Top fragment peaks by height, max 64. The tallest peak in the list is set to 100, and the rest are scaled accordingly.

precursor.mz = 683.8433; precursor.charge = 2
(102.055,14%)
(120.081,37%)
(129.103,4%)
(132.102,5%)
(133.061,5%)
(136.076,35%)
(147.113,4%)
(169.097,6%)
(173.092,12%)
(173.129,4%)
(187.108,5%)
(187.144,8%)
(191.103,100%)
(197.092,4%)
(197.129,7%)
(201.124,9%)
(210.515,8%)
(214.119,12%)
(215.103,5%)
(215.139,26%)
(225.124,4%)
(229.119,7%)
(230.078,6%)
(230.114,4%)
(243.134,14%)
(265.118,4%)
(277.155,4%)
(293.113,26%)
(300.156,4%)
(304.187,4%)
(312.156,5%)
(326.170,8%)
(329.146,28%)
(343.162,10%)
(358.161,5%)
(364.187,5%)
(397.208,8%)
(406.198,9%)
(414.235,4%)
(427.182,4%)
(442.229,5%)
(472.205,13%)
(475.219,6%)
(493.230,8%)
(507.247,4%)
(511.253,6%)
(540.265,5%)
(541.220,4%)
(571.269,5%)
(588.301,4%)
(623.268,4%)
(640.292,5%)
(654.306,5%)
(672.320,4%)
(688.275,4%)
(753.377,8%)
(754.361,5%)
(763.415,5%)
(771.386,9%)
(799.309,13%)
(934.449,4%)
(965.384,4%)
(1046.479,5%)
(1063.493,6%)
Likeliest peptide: VNDLESLYEITA
Posterior probability: 0.99
Close rivals: none
Mods: none
Molecular formula: C60H95N13O23
Monoisotopic mass: 1365.6664 Da
Precursor mass error: +4.1 ppm
Bonds covered: 8 of 11
Protein match: Major antigen-like (LOC116302485, A0A6P8ILG1)
Residues whose order the peaks leave open: V1-N2, S6-L7, T11-A12
Fragment annotation: 102.055 is immonium E, 136.076 is immonium Y, 173.092 is y2-18, 173.129 is internal-SL-28, 187.144 is internal-IT-28, 191.103 is y2, 197.092 is b2-17, 197.129 is internal-IT-18, 201.124 is internal-SL, 214.119 is b2, 215.139 is internal-IT, 225.124 is internal-LE-18, 229.119 is internal-DL, 230.078 is internal-ND, 243.134 is internal-LE, 265.118 is internal-YE-28, 277.155 is internal-LY, 293.113 is internal-YE, 304.187 is y3, 329.146 is b3, 343.162 is internal-NDL, 358.161 is internal-DLE, 364.187 is internal-SLY, 406.198 is internal-LYE, 414.235 is a4, 442.229 is b4, 472.205 is internal-NDLE, 493.230 is internal-ESLY, 507.247 is internal-YEIT, 571.269 is b5, 640.292 is b6-18, 753.377 is b7-18, 754.361 is b7-17, 771.386 is b7, 934.449 is b8, 1046.479 is b9-17, 1063.493 is b9

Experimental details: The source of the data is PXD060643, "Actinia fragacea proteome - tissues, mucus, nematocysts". The sample was taken from Actinia fragacea. Recorded for this sample: extract: SDT buffer protein extract, trypsin digest. The digest was prepared with trypsin. The mass spectrometer used was Q Exactive HF, with HCD as the fragmentation method.